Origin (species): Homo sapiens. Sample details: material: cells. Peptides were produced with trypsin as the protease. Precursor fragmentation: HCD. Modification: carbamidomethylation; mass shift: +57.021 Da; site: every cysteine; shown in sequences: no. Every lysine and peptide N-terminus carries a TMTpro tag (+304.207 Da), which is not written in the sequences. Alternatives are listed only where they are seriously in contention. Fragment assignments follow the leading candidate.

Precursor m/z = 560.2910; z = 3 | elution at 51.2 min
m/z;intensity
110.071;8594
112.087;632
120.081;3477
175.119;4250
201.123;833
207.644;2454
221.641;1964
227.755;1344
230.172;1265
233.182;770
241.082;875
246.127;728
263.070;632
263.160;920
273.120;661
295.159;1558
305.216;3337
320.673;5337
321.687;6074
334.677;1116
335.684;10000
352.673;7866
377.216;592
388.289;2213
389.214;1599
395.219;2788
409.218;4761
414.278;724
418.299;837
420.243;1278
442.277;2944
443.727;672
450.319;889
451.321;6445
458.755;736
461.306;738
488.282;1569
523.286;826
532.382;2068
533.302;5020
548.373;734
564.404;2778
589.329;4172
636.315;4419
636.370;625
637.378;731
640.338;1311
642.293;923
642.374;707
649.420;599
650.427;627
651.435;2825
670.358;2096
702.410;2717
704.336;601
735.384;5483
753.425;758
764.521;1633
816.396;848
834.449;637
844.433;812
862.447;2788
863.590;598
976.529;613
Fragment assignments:
  175.119 y1+
  389.214 y3+
  488.282 y4+
  589.329 y5+
  702.410 y6+
  862.447 y7+
  442.277 b1+
  221.641 b1++
  295.159 b2++
  704.336 b3+
  352.673 b3++
  409.218 b4++
  273.120 y2-NH3+
  844.433 y7-H2O+
  640.338 b3-CH4SO+
  753.425 b4-CH4SO+
  414.278 a1+
  110.071 imm H
  112.087 imm R-NH3
  305.216 whole tag
Interpretation: HM[Oxidation]DLCLTVVDR [0.99]
Mods: oxidation on M2; Precursor mass error: +0.5 ppm; Share of listed intensity explained: 38%; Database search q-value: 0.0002; From protein: Polypeptide N-acetylgalactosaminyltransferase 2 (GALNT2, Q10471); Location: 492-502; Taxon: Homo sapiens; Residues whose order the peaks leave open: V9-D10
Apparently also in the isolation window: NGGHFVISIK (3+), giving y1+ 451.321, b3+ 533.302, y2+ 564.404, y3+ 651.435, b4+ 670.358, y4+ 764.521, y5+ 863.590